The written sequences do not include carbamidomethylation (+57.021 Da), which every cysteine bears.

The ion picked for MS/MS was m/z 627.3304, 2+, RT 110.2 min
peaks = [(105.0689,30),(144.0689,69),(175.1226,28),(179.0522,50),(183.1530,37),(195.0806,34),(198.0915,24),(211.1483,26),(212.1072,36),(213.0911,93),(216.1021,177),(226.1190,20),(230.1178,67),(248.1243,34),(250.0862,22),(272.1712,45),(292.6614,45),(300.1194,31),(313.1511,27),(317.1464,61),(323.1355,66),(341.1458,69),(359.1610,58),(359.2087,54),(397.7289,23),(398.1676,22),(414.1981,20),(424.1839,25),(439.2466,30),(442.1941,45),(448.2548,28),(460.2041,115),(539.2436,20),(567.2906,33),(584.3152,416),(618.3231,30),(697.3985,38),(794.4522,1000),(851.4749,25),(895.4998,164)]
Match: (ac)-TSQTPLPQSPR
Match confidence: high, 99%
Next best: none in contention
Calculated mass: 1252.6412 Da; Precursor error: +4.1 ppm; Matched intensity: 69%; Bond coverage: 5 of 10; Taxon: Homo sapiens; Order not fixed by the main ion series: T1-Q3, P7-S9, P10-R11
Fragment annotation:
- y7, 794.4522
- y5, 584.3152
- y8, 895.4998
- b4, 460.2041
- b3-H2O, 341.1458
- int SQT, 317.1464
- b4-H2O, 442.1941
- y2, 272.1712
- y5²⁺, 292.6614
- y6, 697.3985
- y5-NH3, 567.2906
- precursor-H2O²⁺, 618.3231
- y8-H2O²⁺, 439.2466
- y8²⁺, 448.2548
- int PQS, 313.1511
- y7²⁺, 397.7289
- int PQ, 226.1190
- b5-H2O, 539.2436
- int SQTP, 414.1981

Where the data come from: The sample under study is from Homo sapiens. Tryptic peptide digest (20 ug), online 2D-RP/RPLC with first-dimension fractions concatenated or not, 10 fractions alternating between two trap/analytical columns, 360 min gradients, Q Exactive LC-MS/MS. Sample conditions: fraction: 09. Precursors were fragmented using HCD.